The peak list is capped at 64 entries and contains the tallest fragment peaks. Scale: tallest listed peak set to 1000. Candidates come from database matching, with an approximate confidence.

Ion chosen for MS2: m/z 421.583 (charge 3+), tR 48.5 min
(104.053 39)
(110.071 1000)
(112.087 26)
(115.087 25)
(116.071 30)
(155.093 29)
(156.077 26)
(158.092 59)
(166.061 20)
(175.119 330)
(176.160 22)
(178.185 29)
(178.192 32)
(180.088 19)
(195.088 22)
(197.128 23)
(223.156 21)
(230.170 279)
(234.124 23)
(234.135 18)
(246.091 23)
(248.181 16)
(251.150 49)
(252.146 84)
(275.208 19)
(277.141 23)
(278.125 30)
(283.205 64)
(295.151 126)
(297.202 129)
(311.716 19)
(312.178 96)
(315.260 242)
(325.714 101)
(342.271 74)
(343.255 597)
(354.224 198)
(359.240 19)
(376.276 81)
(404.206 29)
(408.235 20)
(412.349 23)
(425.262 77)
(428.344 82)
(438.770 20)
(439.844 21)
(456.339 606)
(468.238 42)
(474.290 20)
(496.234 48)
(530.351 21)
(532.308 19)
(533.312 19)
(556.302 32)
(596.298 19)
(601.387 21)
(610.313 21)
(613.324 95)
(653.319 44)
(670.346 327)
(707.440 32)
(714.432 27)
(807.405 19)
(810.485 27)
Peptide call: (+229.16)-ILHGGMIHR - very strong, 99%
Molecular formula: C53[13C]4H96N17[15N]O12S | Theoretical neutral mass: 1261.7280 Da | Bonds covered: 8 of 8 | Protein match: 55 kDa erythrocyte membrane protein (MPP1, Q00013) | Position in protein: 99-107 | Measured neutral mass: 1261.727 Da | Order not shown by the fragments: none
Peak labels:
104.053,immonium M
110.071,immonium H
112.087,immonium R-NH3
158.092,y1-NH3
175.119,y1
195.088,internal-HG
223.156,internal-LH-CO
230.170,cleaved tag
246.091,internal-GGM
251.150,internal-LH
295.151,y2-NH3
297.202,b3++
312.178,y2
315.260,a1
325.714,b4++
343.255,b1
354.224,b5++
404.206,y7++
408.235,y3-NH3
425.262,y3
428.344,a2
456.339,b2
556.302,y4
596.298,y5-NH3
613.324,y5
653.319,y6-NH3
670.346,y6
707.440,b5
807.405,y7

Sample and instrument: The sample was prepared from Homo sapiens. The study examines how exposure to conventional glucose-based peritoneal dialysis fluid changes the proteome of peritoneal vascular endothelium. Omental arterioles were micro-dissected from biopsies of children on peritoneal dialysis and of age-matched controls with normal renal function, then compared by TMT multiplexed proteomics; a parallel in vitro endothelial cell model tested dialysis fluid with and without alanyl-glutamine. Cleavage enzyme: trypsin. For these measurements the instrument was Q Exactive and fragmentation was done by HCD.